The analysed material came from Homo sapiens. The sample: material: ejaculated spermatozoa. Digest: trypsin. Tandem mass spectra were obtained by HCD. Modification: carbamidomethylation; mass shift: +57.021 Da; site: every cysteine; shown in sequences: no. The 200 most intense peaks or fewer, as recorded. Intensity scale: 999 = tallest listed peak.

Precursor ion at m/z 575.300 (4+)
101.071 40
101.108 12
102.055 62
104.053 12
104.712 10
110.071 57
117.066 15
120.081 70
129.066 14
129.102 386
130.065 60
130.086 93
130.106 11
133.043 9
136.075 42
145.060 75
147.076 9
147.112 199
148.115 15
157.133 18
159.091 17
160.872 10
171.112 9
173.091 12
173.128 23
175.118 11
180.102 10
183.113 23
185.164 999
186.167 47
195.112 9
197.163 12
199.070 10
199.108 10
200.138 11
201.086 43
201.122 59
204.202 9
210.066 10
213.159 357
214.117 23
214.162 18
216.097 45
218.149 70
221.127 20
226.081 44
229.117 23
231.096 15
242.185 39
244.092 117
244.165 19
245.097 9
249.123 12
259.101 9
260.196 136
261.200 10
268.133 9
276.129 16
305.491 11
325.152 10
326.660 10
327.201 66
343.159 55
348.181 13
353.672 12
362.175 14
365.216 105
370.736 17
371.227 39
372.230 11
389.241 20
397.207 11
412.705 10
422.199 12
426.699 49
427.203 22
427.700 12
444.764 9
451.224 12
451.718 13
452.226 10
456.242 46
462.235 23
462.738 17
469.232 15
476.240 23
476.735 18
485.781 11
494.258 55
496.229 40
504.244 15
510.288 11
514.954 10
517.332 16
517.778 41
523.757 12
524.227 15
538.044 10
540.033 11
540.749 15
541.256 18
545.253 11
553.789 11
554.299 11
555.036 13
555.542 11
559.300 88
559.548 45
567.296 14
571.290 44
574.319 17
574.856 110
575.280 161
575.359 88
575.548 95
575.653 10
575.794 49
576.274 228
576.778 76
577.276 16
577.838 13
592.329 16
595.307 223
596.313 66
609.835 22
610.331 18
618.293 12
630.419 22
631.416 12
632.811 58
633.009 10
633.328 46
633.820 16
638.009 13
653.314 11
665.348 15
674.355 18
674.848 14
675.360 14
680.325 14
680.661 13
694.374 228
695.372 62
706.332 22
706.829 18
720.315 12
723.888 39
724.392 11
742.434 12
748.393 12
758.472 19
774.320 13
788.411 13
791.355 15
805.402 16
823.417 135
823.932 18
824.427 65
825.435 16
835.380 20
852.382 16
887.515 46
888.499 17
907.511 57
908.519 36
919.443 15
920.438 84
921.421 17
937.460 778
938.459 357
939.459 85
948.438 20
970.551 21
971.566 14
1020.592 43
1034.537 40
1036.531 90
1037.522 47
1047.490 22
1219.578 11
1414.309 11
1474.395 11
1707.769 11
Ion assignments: 101.071 Imm-Q | 101.108 Imm-K | 102.055 Imm-E | 104.053 Imm-M | 110.071 Imm-H | 117.066 a2 | 129.102 y1-18 | 130.086 y1-17 | 130.106 y1-18 iso1 | 145.060 b2 | 147.112 y1 | 148.115 y1 iso1 | 242.185 y2-18 | 259.101 b3 | 260.196 y2 | 261.200 y2 iso1 | 326.660 b6^2 | 353.672 b7-17^2 | 362.175 b7^2 | 370.736 y6-18^2 | 371.227 y3-18 | 372.230 y3-18 iso1 | 389.241 y3 | 426.699 b8^2 | 427.203 b8^2 iso1 | 476.240 b9^2 | 485.781 y8-64^2 | 517.332 y4 | 517.778 y8^2 | 524.227 b5 | 540.749 b10^2 | 541.256 b10^2 iso1 | 559.300 prec-64^4 | 559.548 prec-64^4 iso1 | 577.838 y10-64^2 | 592.329 y15^3 | 609.835 y10^2 | 610.331 y10^2 iso1 | 630.419 y5 | 631.416 y5 iso1 | 632.811 b12^2 | 638.009 y16^3 | 665.348 y11-18^2 | 674.355 y11^2 | 680.325 b18^3 | 680.661 b18^3 iso1 | 706.332 b13^2 | 706.829 b13^2 iso1 | 723.888 y12^2 | 724.392 y12^2 iso1 | 758.472 y6 | 788.411 y13^2 | 823.932 y14^2 | 835.380 b8-17 | 852.382 b8 | 887.515 y7 | 970.551 y8-64 | 1034.537 y8
Leading candidate: SGNQHKAEVEAIM[Oxidation]EQLKELK
P(correct): 99%
Elemental formula: C97H164N28O34S
Calculated mass: 2297.1685 Da
Bond coverage: 17 of 19
Protein: Outer dense fiber protein 2 (ODF2, Q5BJF6)
Protein positions: 373-392
Neutral mass: 2297.171 Da